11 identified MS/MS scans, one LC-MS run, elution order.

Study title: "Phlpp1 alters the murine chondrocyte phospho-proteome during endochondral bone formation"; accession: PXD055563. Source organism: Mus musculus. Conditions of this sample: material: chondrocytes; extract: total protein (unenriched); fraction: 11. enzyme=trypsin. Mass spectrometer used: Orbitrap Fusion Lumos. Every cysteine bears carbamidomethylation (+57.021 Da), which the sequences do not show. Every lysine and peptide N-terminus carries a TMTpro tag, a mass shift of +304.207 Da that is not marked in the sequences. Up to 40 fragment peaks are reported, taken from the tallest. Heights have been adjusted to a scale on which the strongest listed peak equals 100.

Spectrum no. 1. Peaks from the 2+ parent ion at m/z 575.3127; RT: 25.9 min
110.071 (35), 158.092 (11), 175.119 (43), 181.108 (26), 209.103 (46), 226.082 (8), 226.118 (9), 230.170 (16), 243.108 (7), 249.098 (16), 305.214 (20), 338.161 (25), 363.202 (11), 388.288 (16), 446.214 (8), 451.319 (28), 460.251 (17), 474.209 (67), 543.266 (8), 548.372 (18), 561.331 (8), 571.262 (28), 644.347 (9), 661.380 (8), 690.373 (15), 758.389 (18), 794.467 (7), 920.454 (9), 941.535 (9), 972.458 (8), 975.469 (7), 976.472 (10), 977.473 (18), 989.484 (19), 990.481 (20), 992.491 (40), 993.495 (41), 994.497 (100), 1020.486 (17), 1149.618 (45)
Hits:
1. GAQEVGER | probable, 90%
Elemental formula: C41[13C]7H81N13[15N]2O17; Intensity explained: 18%
Ions assigned: y1 at 175.12, y4 at 460.25, b3 at 561.33, b4 at 690.37, y1-NH3 at 158.09, precursor at 1149.62, tag ion at 305.21

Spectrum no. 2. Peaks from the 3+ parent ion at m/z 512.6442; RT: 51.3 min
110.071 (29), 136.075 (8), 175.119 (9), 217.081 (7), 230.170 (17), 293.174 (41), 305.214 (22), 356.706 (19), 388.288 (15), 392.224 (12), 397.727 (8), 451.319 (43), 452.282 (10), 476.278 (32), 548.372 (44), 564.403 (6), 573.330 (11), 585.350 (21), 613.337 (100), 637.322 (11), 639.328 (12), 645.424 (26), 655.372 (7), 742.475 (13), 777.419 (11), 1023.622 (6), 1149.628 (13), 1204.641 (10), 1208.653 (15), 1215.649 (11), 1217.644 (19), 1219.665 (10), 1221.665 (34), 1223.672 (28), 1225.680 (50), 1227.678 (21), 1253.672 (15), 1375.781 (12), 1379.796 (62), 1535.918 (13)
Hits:
1. FGERPPPK | secure, 99%
Elemental formula: C59[13C]14H116N14[15N]4O17; Intensity explained: 22%
Ions assigned: y1 at 451.32, y2 at 548.37, y3 at 645.42, y4 at 742.48, b1 at 452.28, b4 2+ at 397.73, b4-NH3 at 777.42, precursor at 1535.92, tag ion at 305.21

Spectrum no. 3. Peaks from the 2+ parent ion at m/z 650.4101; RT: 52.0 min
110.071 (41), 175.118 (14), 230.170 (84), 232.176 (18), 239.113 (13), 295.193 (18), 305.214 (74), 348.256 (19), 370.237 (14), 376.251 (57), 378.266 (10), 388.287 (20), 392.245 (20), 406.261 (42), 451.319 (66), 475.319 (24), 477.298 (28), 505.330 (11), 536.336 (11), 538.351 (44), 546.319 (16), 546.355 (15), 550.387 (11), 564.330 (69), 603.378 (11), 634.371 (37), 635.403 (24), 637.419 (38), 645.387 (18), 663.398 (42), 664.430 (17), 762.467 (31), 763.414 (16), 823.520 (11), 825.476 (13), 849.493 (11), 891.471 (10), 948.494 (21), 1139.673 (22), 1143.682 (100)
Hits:
1. TASVVSK | secure, 99%
Elemental formula: C45[13C]14H104N10[15N]4O17; Intensity explained: 46%
Ions assigned: y1 at 451.32, y2 at 538.35, y3 at 637.42, y5 at 823.52, b1 at 406.26, b2 at 477.30, b3 at 564.33, b4 at 663.40, b5 at 762.47, b6 at 849.49, b3-H2O at 546.32, b4-H2O at 645.39, a1 at 378.27, a3 at 536.34, a4 at 635.40, tag ion at 305.21
Likely co-fragmented peptide: SLEEQGVTHNVK [z=3] - b2 at 505.33, y2 at 550.39, b3 at 634.37, y3 at 664.43, b4 at 763.41, b5 at 891.47, b6 at 948.49

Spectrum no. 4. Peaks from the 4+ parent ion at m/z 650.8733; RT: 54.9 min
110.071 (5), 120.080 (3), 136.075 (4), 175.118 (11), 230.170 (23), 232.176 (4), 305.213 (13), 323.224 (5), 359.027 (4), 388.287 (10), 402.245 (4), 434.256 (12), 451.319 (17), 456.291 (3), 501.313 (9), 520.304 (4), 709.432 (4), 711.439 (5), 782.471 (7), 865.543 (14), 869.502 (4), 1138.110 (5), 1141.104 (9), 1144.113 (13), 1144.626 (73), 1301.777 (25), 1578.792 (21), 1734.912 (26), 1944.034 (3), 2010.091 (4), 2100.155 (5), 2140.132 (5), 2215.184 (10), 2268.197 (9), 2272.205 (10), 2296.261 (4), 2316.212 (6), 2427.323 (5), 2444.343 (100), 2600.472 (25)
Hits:
1. EKPSTEEEKEVGGLR | probable, 90%
Elemental formula: C94[13C]21H193N23[15N]6O37; Intensity explained: 21%
Ions assigned: y1 at 175.12, y4 at 402.25, y5 at 501.31, y13 at 1734.91, b1 at 434.26, b10 at 2100.16, b13-NH3 at 2296.26, precursor at 2600.47, tag ion at 305.21

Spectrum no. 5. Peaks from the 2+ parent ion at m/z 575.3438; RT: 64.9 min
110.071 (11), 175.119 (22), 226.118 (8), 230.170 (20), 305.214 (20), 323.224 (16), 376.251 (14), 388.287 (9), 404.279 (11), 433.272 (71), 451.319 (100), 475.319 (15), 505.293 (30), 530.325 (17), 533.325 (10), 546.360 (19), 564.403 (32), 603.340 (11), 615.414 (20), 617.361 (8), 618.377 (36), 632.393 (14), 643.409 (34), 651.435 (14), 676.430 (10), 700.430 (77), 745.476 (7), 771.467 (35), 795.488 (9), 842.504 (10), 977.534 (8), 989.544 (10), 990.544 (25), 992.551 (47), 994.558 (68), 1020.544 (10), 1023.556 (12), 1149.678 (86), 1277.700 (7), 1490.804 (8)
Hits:
1. VEVLTER | probable, 90%
Elemental formula: C44[13C]7H89N11[15N]2O16; Intensity explained: 18%
Ions assigned: y1 at 175.12, y5 at 617.36, b1 at 404.28, b2 at 533.33, b3 at 632.39, b4 at 745.48, precursor at 1149.68, tag ion at 305.21

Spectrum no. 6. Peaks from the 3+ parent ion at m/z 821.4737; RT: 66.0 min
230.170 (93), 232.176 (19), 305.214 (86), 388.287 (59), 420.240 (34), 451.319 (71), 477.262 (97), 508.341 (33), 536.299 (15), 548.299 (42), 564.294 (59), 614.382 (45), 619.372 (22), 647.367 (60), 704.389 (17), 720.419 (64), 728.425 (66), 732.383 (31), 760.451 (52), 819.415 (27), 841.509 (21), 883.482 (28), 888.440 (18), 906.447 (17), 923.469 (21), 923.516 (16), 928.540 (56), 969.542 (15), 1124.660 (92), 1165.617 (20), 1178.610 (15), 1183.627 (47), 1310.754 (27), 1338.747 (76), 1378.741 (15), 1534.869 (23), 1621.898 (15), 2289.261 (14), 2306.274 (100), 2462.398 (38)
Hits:
1. GDSPASSKPVSINYK | secure, 99%
Elemental formula: C91[13C]21H183N21[15N]6O33; Intensity explained: 54%
Ions assigned: y1 at 451.32, y2 at 614.38, y3 at 728.43, y4 at 841.51, y5 at 928.54, y7 at 1124.66, b2 at 477.26, b3 at 564.29, b5 at 732.38, b6 at 819.42, b7 at 906.45, b8 at 1338.75, b10 at 1534.87, b11 at 1621.90, b7-H2O at 888.44, a3 at 536.30, a5 at 704.39, a8 at 1310.75, precursor at 2462.40, tag ion at 305.21

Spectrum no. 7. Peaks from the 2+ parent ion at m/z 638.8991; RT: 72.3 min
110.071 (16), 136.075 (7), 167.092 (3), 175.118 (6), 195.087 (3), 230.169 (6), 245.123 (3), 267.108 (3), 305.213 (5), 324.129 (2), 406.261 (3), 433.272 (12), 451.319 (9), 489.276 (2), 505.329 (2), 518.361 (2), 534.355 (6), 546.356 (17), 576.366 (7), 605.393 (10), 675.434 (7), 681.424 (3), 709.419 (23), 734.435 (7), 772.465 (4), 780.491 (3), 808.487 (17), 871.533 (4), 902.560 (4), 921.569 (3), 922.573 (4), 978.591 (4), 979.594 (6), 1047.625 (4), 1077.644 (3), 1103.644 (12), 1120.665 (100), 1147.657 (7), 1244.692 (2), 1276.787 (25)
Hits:
1. TVAVIGGISR | probable, 90%
Elemental formula: C50[13C]7H102N14[15N]2O16; Intensity explained: 20%
Ions assigned: y1 at 175.12, y5 at 489.28, y8 at 772.47, y9 at 871.53, b1 at 406.26, b2 at 505.33, b3 at 576.37, b4 at 675.43, b7 at 902.56, y2-NH3 at 245.12, precursor at 1276.79, tag ion at 305.21
Likely co-fragmented peptide: QLYVLGHEAM[Oxidation]K [z=3] - y1 at 451.32, b2 at 546.36, b3 at 709.42, b4 at 808.49, b5 at 921.57, b6 at 978.59, b8 at 1244.69

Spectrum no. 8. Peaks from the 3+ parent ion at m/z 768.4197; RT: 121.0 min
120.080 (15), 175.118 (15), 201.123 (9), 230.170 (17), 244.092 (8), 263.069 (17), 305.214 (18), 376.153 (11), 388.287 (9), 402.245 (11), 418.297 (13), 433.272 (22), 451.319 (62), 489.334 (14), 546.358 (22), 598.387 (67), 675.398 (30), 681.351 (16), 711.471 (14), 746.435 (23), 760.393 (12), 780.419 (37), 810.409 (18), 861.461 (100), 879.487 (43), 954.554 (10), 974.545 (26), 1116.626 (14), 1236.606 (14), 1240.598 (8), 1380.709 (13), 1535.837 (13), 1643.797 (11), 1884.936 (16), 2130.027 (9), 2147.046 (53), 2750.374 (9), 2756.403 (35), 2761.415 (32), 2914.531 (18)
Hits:
1. QLEADIM[Oxidation]DINEIFK | secure, 99%
Elemental formula: C90[13C]14H169N19[15N]4O32S; Intensity explained: 51%
Ions assigned: y1 at 451.32, y2 at 598.39, y3 at 711.47, y5 at 954.55, b1 at 433.27, b2 at 546.36, b3 at 675.40, b4 at 746.44, b5 at 861.46, b6 at 974.55, b8 at 1236.61, int. NE at 244.09, int. M[Oxidation]D at 263.07, int. DIM[Oxidation] at 376.15, F immonium at 120.08, tag ion at 305.21

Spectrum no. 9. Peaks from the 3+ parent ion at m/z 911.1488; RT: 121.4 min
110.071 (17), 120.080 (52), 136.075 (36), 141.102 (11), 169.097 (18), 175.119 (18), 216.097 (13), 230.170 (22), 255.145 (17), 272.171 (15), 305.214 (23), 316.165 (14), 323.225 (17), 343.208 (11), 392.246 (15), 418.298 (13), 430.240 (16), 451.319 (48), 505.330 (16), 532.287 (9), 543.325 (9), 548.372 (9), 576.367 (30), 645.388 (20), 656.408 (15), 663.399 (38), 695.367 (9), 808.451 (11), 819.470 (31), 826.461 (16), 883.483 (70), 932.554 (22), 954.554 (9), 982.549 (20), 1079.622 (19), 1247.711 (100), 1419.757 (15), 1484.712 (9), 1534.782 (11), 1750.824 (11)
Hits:
1. SLASYGVSQDGDPAFLYLLSAPR | secure, 99%
Elemental formula: C118[13C]7H192N28[15N]2O38; Intensity explained: 83%
Ions assigned: y1 at 175.12, y2 at 272.17, y3 at 343.21, y4 at 430.24, y5 at 543.33, y6 at 656.41, y7 at 819.47, y8 at 932.55, y9 at 1079.62, y11 at 1247.71, y13 at 1419.76, y14 at 1534.78, b1 at 392.25, b2 at 505.33, b3 at 576.37, b4 at 663.40, b5 at 826.46, b6 at 883.48, b7 at 982.55, b12 at 1484.71, y2-NH3 at 255.15, b4-H2O at 645.39, b5-H2O at 808.45, a3 at 548.37, a7 at 954.55, int. PA-CO at 141.10, int. PA at 169.10, int. SQ at 216.10, int. PAF at 316.17, F immonium at 120.08, Y immonium at 136.08, tag ion at 305.21

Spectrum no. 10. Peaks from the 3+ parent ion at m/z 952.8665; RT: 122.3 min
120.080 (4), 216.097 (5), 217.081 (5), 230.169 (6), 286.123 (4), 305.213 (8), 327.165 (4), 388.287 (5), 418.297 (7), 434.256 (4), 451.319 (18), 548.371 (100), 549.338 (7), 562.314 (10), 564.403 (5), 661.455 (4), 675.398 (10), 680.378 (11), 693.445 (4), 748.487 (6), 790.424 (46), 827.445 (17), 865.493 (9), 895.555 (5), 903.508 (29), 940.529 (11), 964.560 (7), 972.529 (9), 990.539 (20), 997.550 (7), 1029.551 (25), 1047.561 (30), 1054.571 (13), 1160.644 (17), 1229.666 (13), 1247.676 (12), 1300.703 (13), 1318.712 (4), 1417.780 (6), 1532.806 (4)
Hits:
1. EGALDLSGLSAVDTSQLFSIPK | secure, 99%
Elemental formula: C115[13C]14H212N26[15N]4O41; Intensity explained: 77%
Ions assigned: y1 at 451.32, y2 at 548.37, y3 at 661.46, y4 at 748.49, y5 at 895.56, b1 at 434.26, b3 at 562.31, b4 at 675.40, b5 at 790.42, b6 at 903.51, b7 at 990.54, b8 at 1047.56, b9 at 1160.64, b10 at 1247.68, b11 at 1318.71, b12 at 1417.78, b13 at 1532.81, b7-H2O at 972.53, b8-H2O at 1029.55, b10-H2O at 1229.67, b11-H2O at 1300.70, int. SQ at 216.10, int. DT at 217.08, F immonium at 120.08, tag ion at 305.21

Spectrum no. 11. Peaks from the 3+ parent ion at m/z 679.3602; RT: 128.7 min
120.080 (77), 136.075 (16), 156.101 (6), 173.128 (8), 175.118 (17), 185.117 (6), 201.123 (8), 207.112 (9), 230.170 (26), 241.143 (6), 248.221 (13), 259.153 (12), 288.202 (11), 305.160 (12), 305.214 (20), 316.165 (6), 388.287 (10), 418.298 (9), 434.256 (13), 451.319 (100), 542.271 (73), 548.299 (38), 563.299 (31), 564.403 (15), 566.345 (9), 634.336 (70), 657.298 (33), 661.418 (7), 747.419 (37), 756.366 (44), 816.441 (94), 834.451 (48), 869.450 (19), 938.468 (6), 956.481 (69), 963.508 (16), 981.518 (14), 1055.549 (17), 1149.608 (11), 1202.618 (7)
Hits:
1. EEALSFVSLVDGYFR | secure, 99%
Elemental formula: C88[13C]7H143N19[15N]2O28; Intensity explained: 73%
Ions assigned: y1 at 175.12, y4 at 542.27, y5 at 657.30, y6 at 756.37, y7 at 869.45, y8 at 956.48, y9 at 1055.55, y10 at 1202.62, b1 at 434.26, b2 at 563.30, b3 at 634.34, b4 at 747.42, b5 at 834.45, b6 at 981.52, y2-NH3 at 305.16, y8-H2O at 938.47, b5-H2O at 816.44, b6-H2O at 963.51, b8-H2O at 1149.61, int. LS-CO at 173.13, int. LS at 201.12, F immonium at 120.08, Y immonium at 136.08, tag ion at 305.21